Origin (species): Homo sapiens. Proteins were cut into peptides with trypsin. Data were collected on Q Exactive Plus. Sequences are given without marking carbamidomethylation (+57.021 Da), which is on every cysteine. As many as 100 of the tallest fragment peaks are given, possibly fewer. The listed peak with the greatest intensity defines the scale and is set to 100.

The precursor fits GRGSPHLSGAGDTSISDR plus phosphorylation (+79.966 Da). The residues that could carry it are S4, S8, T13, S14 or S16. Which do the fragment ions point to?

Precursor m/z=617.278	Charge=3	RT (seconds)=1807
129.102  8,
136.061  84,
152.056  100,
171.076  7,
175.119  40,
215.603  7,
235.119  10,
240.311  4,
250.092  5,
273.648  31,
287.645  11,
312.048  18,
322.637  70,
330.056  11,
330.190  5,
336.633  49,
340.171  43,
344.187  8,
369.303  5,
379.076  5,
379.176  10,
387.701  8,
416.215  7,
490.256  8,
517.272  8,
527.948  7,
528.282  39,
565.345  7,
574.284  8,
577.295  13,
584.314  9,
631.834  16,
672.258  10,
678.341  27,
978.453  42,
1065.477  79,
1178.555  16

For b(6)^2+ at 336.633, y(11) at 1065.477 and y(12) at 1178.555, S4 gives a match and placement on S8 gives none. The site that agrees with b(6)^2+ at 336.633, y(10) at 978.453 and y(11) at 1065.477 is S4 and not T13. The observation of b(6)^2+ at 336.633, y(10) at 978.453 and y(11) at 1065.477 is consistent with S4 and inconsistent with S14. Assigned site S4: GRGS(+79.97)PHLSGAGDTSISDR.

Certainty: firm
Peaks accounted for: 175.119 = y(1), 235.119 = int. PH, 287.645 = b(6)-H3PO4^2+, 336.633 = b(6)^2+, 340.171 = b(4)-H3PO4, 344.187 = b(7)-H3PO4^2+, 387.701 = b(8)-H3PO4^2+, 416.215 = b(9)-H3PO4^2+, 490.256 = y(4), 574.284 = b(6)-H3PO4, 577.295 = y(5), 672.258 = b(6), 678.341 = y(6), 978.453 = y(10), 1065.477 = y(11), 1178.555 = y(12)